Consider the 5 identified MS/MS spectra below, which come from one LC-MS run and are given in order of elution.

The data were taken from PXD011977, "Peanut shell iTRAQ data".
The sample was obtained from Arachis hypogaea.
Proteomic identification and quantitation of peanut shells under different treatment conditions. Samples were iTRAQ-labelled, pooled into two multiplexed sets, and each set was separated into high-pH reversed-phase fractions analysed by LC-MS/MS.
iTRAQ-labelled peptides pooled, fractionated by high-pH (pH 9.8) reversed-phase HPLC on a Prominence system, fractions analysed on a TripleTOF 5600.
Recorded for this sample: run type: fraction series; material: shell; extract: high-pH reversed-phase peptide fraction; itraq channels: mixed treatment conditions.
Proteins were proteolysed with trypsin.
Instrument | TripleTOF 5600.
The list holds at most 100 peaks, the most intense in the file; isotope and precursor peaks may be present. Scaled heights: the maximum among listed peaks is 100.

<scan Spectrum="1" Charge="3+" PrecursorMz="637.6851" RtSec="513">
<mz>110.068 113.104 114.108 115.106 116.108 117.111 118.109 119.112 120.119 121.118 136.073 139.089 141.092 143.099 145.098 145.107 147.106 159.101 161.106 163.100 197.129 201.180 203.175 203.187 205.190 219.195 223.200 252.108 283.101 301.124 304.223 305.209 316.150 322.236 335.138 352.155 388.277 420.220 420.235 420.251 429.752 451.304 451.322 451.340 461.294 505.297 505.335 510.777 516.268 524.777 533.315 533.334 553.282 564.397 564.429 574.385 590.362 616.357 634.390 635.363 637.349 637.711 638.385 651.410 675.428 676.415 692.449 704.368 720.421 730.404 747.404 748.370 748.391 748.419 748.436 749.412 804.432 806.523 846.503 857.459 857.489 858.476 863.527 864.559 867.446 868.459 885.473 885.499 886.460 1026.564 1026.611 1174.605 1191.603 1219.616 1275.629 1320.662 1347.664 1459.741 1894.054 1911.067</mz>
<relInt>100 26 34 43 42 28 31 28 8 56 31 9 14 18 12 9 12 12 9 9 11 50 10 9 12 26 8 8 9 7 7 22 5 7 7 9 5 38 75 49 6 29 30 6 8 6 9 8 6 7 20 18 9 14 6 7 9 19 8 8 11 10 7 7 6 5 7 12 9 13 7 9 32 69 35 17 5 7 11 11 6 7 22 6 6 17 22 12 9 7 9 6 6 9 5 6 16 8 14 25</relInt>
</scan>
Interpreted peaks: y1+ +K[+304.2054] at 451.32, y2+ +I at 564.40, y3+ +Q at 692.45, y5+ +GN at 863.53, b1+ +[+304.2054]-D at 420.24, b2+ +I at 533.32, b4+ +TN at 748.42, b5+ +H at 885.47, b6++ +Y at 524.78, b7++ +G at 553.28, b8+ +N at 1219.62, b9+ +Q at 1347.66, y3-NH3+ at 675.43, y5-NH3+ at 846.50, b3-H2O+ at 616.36, b4-H2O+ at 730.40, b5-H2O+ at 867.45, b5-NH3+ at 868.46, b6-NH3++ at 516.27, a2+ at 505.34, a4+ at 720.42, a8+ at 1191.60, imm(Y) at 136.07, reporter ion at 113.10, reporter ion at 114.11, reporter ion at 115.11, reporter ion at 116.11, reporter ion at 117.11, reporter ion at 118.11, reporter ion at 119.11, reporter ion at 120.12, reporter ion at 121.12
Candidate sequences: {"[+304.2054]-DITNHYGNQIK[+304.2054]": "99%"}

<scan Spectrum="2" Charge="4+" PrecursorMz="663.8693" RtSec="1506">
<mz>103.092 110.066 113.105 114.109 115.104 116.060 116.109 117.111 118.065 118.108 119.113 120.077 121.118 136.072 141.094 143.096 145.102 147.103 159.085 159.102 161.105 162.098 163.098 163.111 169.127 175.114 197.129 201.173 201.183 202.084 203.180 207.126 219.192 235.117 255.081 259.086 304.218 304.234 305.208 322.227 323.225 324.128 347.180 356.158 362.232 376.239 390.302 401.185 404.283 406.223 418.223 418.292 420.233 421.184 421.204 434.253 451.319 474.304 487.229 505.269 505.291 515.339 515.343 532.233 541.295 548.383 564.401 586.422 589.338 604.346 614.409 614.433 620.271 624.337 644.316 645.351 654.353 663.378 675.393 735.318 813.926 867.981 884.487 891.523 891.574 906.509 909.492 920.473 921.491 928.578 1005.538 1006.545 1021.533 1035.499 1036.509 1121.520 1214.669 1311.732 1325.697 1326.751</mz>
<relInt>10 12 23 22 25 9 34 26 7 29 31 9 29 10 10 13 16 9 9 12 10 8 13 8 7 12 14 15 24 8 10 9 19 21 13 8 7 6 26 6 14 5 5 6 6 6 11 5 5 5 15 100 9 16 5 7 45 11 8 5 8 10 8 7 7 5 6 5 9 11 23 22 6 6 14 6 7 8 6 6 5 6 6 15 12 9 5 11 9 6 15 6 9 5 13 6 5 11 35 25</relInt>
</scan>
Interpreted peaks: y1+ +K[+304.2054] at 451.32, y2+ +I at 564.40, y8+ at 1214.67, y9+ +P at 1311.73, b1+ +[+304.2054]-I at 418.29, b2+ +P at 515.34, b3+ +V at 614.41, b6+ +ISN at 928.58, b15-NH3++ at 921.49, b17-NH3++ at 1036.51, a1+ at 390.30, a3+ at 586.42, int. HAD at 324.13, int. PHAD at 421.18, reporter ion at 113.11, reporter ion at 114.11, reporter ion at 115.10, reporter ion at 116.11, reporter ion at 117.11, reporter ion at 118.11, reporter ion at 119.11, reporter ion at 121.12
Candidate sequences: {"[+304.2054]-IPVISNVDAQPHADPETIK[+304.2054]": "90%"}

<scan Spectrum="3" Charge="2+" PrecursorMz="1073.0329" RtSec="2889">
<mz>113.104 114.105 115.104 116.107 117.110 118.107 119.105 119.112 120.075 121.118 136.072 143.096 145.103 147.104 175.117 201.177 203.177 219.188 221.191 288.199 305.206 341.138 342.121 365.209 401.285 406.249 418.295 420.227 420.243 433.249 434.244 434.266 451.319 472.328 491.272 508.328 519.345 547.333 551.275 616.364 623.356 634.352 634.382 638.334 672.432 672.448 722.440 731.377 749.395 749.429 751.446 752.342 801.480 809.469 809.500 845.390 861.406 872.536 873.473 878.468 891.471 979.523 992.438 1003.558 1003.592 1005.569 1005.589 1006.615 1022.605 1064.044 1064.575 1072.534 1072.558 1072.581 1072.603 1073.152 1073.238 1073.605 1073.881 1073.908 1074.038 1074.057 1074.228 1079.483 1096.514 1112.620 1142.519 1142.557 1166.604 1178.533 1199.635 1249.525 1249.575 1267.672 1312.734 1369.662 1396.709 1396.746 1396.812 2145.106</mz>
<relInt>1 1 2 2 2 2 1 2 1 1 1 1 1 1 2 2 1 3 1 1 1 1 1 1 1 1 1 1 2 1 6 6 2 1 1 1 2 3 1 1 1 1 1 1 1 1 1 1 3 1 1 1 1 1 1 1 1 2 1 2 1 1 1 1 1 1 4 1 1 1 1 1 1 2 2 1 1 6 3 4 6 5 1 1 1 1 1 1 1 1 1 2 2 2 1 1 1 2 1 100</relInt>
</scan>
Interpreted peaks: y1+ +R at 175.12, y2+ +I at 288.20, y3+ +L at 401.29, y4+ +A at 472.33, y6+ +SI at 672.45, y7+ +E at 801.48, y8+ +A at 872.54, y9+ +M at 1003.56, y10+ +Y at 1166.60, y11+ +T at 1267.67, y12+ +E at 1396.71, b2+ +[+304.2054]-EI at 547.33, b4+ +SD at 749.40, b7+ +ETY at 1142.56, b3-H2O+ at 616.36, b4-H2O+ at 731.38, a2+ at 519.35, precursor-H2O++ at 1064.04, precursor+ at 2145.11, imm(Y) at 136.07, reporter ion at 113.10, reporter ion at 114.11, reporter ion at 115.10, reporter ion at 116.11, reporter ion at 117.11, reporter ion at 118.11, reporter ion at 119.11, reporter ion at 119.11, reporter ion at 121.12
Candidate sequences: {"[+304.2054]-EISDETYMAESIALIR": "90%"}

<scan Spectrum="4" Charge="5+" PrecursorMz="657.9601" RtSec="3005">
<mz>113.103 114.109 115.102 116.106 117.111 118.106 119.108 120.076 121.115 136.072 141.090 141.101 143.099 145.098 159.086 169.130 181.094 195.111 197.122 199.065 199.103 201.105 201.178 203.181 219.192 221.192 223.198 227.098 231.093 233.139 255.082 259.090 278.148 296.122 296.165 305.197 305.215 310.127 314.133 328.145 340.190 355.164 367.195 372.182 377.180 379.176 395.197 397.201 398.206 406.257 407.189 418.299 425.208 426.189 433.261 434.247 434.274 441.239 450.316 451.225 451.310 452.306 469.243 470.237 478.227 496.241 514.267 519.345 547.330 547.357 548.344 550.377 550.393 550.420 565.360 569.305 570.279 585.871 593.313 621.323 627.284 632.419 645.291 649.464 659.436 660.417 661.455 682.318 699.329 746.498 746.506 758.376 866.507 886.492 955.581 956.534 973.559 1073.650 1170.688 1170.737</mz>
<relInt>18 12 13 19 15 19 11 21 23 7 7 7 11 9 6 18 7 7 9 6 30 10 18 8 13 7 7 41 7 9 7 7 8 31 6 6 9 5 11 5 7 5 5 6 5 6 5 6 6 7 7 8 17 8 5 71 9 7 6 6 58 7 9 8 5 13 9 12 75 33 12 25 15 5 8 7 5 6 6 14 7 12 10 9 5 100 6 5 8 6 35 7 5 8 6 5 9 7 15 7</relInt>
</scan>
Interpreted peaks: y1+ +K[+304.2054] at 451.31, y2+ +V at 550.39, y3+ +V at 649.46, y4+ +P at 746.51, y7+ +PTE at 1073.65, y8+ +P at 1170.69, y13++ at 886.49, b1+ +[+304.2054]-E at 434.25, b2+ +L at 547.33, b3+ +I at 660.42, b6+ +PES at 973.56, a1+ at 406.26, a2+ at 519.35, a3+ at 632.42, int. PES-H2O at 296.12, int. PES at 314.13, int. PPTEPV at 621.32, int. PESVTM at 645.29, reporter ion at 113.10, reporter ion at 114.11, reporter ion at 115.10, reporter ion at 116.11, reporter ion at 117.11, reporter ion at 118.11, reporter ion at 119.11, reporter ion at 121.12
Candidate sequences: {"[+304.2054]-ELIPESVTMIPELEETPPTEPVVK[+304.2054]": "99%"}

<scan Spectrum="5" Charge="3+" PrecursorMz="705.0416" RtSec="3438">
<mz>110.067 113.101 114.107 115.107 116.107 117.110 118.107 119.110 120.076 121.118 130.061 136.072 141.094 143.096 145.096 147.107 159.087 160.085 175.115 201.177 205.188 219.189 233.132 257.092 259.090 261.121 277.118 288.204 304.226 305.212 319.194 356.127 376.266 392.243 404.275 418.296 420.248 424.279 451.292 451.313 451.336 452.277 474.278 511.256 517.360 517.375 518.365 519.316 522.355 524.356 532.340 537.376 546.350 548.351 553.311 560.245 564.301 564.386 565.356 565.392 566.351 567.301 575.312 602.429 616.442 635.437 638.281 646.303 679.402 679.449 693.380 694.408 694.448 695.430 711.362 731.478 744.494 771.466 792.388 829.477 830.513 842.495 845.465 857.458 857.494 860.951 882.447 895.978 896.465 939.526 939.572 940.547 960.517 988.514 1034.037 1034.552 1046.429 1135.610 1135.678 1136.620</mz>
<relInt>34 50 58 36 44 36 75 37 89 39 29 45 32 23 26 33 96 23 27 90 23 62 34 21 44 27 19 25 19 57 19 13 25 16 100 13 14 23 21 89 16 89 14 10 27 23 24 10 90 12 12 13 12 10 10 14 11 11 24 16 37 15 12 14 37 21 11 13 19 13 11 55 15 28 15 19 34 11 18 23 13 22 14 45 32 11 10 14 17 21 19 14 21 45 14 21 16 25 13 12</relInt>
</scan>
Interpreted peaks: y1+ +K[+304.2054] at 451.31, y2+ +D at 566.35, y4+ +YL at 842.50, b1+ +[+304.2054]-F at 452.28, b2+ +I at 565.36, b3+ +E at 694.41, b4+ +Y at 857.46, b5+ +M at 988.51, a1+ at 424.28, a2+ at 537.38, a4+ at 829.48, a5+ at 960.52, tag ion at 305.21, reporter ion at 114.11, reporter ion at 115.11, reporter ion at 116.11, reporter ion at 117.11, reporter ion at 118.11, reporter ion at 119.11, reporter ion at 121.12
Candidate sequences: {"[+304.2054]-FIEYMWPYLDK[+304.2054]": "99%"}